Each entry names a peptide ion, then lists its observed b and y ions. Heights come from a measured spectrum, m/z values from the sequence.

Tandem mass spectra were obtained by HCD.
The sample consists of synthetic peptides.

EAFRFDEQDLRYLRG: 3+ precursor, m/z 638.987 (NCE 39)
201.087	6	b2+
232.140	3	y2+
332.698	2	y5++
345.224	4	y3+
389.240	100	y6++
446.754	1	y7++
504.257	4	b4+
508.288	18	y4+
510.783	7	y8++
575.304	13	y9++
632.818	4	y10++
704.336	2	b11++
706.352	9	y11++
766.352	14	b6+
895.394	5	b7+
1023.453	1	b8+
1138.480	18	b9+

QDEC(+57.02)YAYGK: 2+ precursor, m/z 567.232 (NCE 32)
147.113	23	y1+
204.134	100	y2+
244.093	8	b2+
367.198	80	y3+
373.135	18	b3+
381.168	5	y6++
438.235	64	y4+
601.298	49	y5+
761.329	30	y6+
890.371	18	y7+
987.351	3	b8+
1005.398	14	y8+

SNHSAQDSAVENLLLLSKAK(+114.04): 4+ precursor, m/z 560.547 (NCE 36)
131.081	5	y1++
183.111	4	y4+++
249.109	2	b5++
261.156	28	y1+
296.196	2	y7+++
330.706	3	y5++
332.193	47	y2+
339.141	10	b3+
370.652	6	b7++
426.173	16	b4+
449.686	15	b9++
460.288	39	y3+
497.210	19	b5+
499.220	14	b10++
547.320	100	y4+
563.742	11	b11++
620.763	8	b12++
625.269	18	b6+
660.404	96	y5+
677.305	17	b13++
740.296	20	b7+
773.488	81	y6+
827.328	17	b8+
886.572	27	y7+
898.365	52	b9+
997.433	19	b10+
999.656	4	y8+
1113.699	3	y9+
1126.476	9	b11+
1240.519	10	b12+

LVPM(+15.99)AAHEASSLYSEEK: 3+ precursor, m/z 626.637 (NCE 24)
213.160	17	b2+
276.155	1	y2+
492.230	2	y4+
655.293	4	y5+
784.849	2	y14++
801.877	7	b15++
833.375	100	y15++
855.409	1	y7+
866.398	2	b16++
942.441	3	y8+
1013.479	2	y9+

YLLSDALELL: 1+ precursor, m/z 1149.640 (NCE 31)
277.155	25	b2+
390.239	100	b3+
477.271	6	b4+
592.298	6	b5+
663.335	16	b6+
776.419	17	b7+

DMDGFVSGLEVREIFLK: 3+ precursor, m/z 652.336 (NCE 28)
147.113	6	y1+
247.075	18	b2+
260.197	4	y2+
362.102	9	b3+
407.265	4	y3+
419.123	5	b4+
452.784	1	y7++
520.349	1	y4+
566.192	4	b5+
602.358	8	y10++
645.874	40	y11++
695.409	51	y12++
768.943	15	y13++
797.454	46	y14++
854.967	100	y15++
904.561	1	y7+
1033.604	2	y8+
1203.710	2	y10+
1290.742	3	y11+

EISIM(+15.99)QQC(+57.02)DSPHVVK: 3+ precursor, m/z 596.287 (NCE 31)
147.113	52	y1+
173.128	100	y3++
241.658	4	y4++
243.134	29	b2+
246.181	77	y2+
290.184	13	y5++
330.166	8	b3+
333.700	13	y6++
345.250	29	y3+
471.229	15	y8++
482.309	24	y4+
535.258	11	y9++
579.361	64	y5+
590.285	37	b5+
599.288	12	y10++
666.393	57	y6+
672.805	97	y11++
729.347	10	y12++
772.863	22	y13++
781.420	48	y7+
941.451	81	y8+
1069.510	37	y9+
1197.568	20	y10+
1344.604	4	y11+

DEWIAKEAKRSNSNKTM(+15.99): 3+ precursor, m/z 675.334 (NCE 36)
166.053	53	y1+
245.077	58	b2+
267.101	55	y2+
395.196	11	y3+
431.156	92	b3+
477.227	3	y8++
509.239	3	y4+
536.277	3	b9++
541.275	7	y9++
544.240	11	b4+
576.793	14	y10++
596.271	4	y5+
614.328	8	b10++
615.277	4	b5+
641.314	28	y11++
705.362	36	y12++
740.880	100	y13++
797.422	36	y14++
815.403	7	b14++
872.415	4	b7+
879.450	13	b15++
890.462	11	y15++
929.974	3	b16++
953.447	2	y8+
1081.542	2	y9+
1152.579	2	y10+

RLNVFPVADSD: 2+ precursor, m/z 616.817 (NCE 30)
134.045	19	y1+
221.077	63	y2+
315.690	19	b5++
336.104	6	y3+
364.216	28	b6++
407.141	8	y4+
413.750	6	b7++
483.304	19	b4+
550.298	7	b10++
603.262	26	y6+
630.372	100	b5+
826.493	46	b7+
897.531	34	b8+
1012.557	44	b9+

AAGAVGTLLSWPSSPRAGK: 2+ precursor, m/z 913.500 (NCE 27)
200.103	9	b3+
271.140	19	b4+
370.208	11	b5+
427.230	3	b6+
615.357	4	y6+
641.362	8	b8+
700.388	3	y13++
702.389	4	y7+
728.899	13	y14++
754.446	8	b9+
778.433	8	y15++
799.442	100	y8+
811.936	2	b17++
841.478	4	b10+
842.462	10	y17++
985.521	33	y9+
1072.553	52	y10+
1185.637	40	y11+
1298.722	17	y12+
1399.769	8	y13+
1456.791	32	y14+
1555.859	5	y15+

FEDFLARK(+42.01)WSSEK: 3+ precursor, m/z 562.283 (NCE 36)
147.113	44	y1+
276.155	13	y2+
277.118	29	b2+
363.187	26	y3+
392.145	22	b3+
450.219	30	y4+
481.756	3	y7++
517.275	19	y8++
573.817	31	y9++
636.299	9	y5+
647.351	57	y10++
704.865	100	y11++
769.386	52	y12++
806.404	8	y6+
962.505	9	y7+
1033.542	23	y8+
1146.627	13	y9+
1235.621	5	b9+
1293.695	1	y10+
1409.685	3	b11+

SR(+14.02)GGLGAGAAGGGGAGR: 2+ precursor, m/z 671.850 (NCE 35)
175.119	25	y1+
258.156	8	b2+
417.220	5	y5+
474.242	8	y6+
531.263	33	y7+
542.305	6	b6+
602.300	28	y8+
628.334	8	y16++
670.363	9	b8+
673.338	17	y9+
730.359	45	y10+
741.400	20	b9+
801.396	21	y11+
812.437	24	b10+
858.418	77	y12+
869.459	6	b11+
926.480	7	b12+
971.502	15	y13+
983.502	8	b13+
1028.523	23	y14+
1040.523	6	b14+
1085.545	100	y15+
1168.582	20	b16+

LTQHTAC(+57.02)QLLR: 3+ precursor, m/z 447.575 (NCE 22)
175.119	5	y1+
215.139	15	b2+
288.203	11	y2+
291.156	2	b5++
326.674	3	b6++
345.192	7	y5++
401.287	17	y3+
406.690	4	b7++
431.234	2	y7++
470.719	5	b8++
480.257	1	b4+
499.764	16	y8++
527.261	2	b9++
529.346	16	y4+
563.793	26	y9++
614.317	100	y10++
652.341	4	b6+
689.376	12	y5+
760.413	5	y6+
812.372	2	b7+
861.461	6	y7+
940.431	2	b8+
998.520	3	y8+

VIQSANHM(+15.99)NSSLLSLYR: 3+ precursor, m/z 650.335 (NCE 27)
175.119	4	y1+
213.160	43	b2+
338.182	7	y2+
341.218	14	b3+
451.266	7	y3+
506.237	4	b9++
538.298	37	y4+
549.753	4	b10++
593.269	3	b11++
651.382	40	y5+
668.838	13	y11++
725.859	14	y12++
761.378	14	y13++
764.466	17	y6+
804.894	83	y14++
851.499	14	y7+
868.923	100	y15++
925.465	20	y16++
938.531	6	y8+
1052.573	6	y9+
1199.609	6	y10+